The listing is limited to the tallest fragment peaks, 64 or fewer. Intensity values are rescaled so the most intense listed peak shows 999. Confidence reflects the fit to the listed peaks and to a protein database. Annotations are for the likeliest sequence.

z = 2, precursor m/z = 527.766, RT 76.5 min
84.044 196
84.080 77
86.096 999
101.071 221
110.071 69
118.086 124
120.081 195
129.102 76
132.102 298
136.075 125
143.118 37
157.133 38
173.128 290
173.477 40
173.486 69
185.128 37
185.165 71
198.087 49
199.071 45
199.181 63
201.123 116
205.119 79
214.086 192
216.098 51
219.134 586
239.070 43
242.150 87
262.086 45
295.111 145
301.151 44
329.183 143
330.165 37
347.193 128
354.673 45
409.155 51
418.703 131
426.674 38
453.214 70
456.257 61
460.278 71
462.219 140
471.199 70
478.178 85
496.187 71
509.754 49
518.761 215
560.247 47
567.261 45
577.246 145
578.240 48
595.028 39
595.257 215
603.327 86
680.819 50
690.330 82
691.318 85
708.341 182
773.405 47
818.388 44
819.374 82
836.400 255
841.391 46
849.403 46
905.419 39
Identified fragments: y1+ at 132.102, y2+ at 219.134, y3+ at 347.193, y4+ at 460.278, b2+ at 295.111, b3+ at 409.155, b4+ at 496.187, b5+ at 595.257, b6+ at 708.341, b7+ at 836.400, y2-H2O+ at 201.123, y3-H2O+ at 329.183, y3-NH3+ at 330.165, b4-H2O+ at 478.178, b5-H2O+ at 577.246, b6-H2O+ at 690.330, b6-NH3+ at 691.318, b7-H2O+ at 818.388, b7-NH3+ at 819.374, b8-H2O+ at 905.419, a5+ at 567.261, precursor-H2O++ at 518.761, int(QS-H2O) at 198.087, int(QS) at 216.098, int(IQ) at 242.150, int(M(+15.99)N) at 262.086, int(NSV) at 301.151, immonium Q-NH3 at 84.044, immonium L/I at 86.096, immonium Q at 101.071, immonium F at 120.081
Best hit: FM(+15.99)NSVIQSL, probability 99%
Theoretical neutral mass: 1053.5165 Da
Source protein: Ubiquitin carboxyl-terminal hydrolase 19 (USP19, O94966)
Residues: 507-515
Measured neutral mass: 1053.517 Da
Order not shown by the fragments: F1-M2

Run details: Source species: Homo sapiens. Experimental condition: run type: fraction series; strain: SK-N-MC expressing HLA-A*02:01; material: cells; health: Ewing sarcoma; treatment: interferon gamma; dose: 100 IU/mL; time: 24 h; extract: HLA class I peptides (bb7.2 immunoprecipitation); fraction: 2. Measurement was carried out with no protease digestion. These are HCD spectra acquired on Orbitrap Fusion.